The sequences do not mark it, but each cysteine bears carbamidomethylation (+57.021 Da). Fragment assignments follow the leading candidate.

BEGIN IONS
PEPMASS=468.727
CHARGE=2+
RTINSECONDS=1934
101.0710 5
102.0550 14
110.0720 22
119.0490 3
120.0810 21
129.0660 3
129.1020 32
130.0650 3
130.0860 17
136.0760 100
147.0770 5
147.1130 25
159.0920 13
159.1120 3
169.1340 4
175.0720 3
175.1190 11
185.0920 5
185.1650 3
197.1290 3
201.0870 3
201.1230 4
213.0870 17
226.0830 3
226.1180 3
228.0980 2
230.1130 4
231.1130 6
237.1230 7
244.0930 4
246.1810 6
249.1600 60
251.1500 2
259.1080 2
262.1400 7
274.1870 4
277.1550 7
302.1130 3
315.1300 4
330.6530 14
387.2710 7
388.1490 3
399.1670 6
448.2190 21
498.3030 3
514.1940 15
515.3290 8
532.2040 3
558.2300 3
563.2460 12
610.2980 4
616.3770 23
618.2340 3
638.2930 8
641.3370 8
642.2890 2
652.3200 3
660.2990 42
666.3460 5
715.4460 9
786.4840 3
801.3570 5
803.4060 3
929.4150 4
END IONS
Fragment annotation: 147.1130 y1 +K; 262.1400 y2 +D; 448.2190 y3 +W; 563.2460 y4 +D; 660.2990 y5 +P; 330.6530 y5++; 277.1550 b2 +YL; 129.1020 y1-H2O; 130.0860 y1-NH3; 642.2890 y5-H2O; 249.1600 a2; 185.0920 internal PD-CO; 213.0870 internal PD; 302.1130 internal DW; 399.1670 internal PDW; 514.1940 internal PDWD; 136.0760 imm(Y); 159.0920 imm(W)
Rank 1: YLPDWDK
Confidence: high
Modifications: none | Chemical formula: C45H61N9O13 | Monoisotopic mass: 935.4389 Da | Backbone bonds with an ion: 5 of 6 | Observed mass: 935.439 Da | Termini: one end was not made by the enzyme | Residues the ladder does not order: Y1-L2

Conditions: Proteolytic enzyme: trypsin. Acquired on Q Exactive HF-X.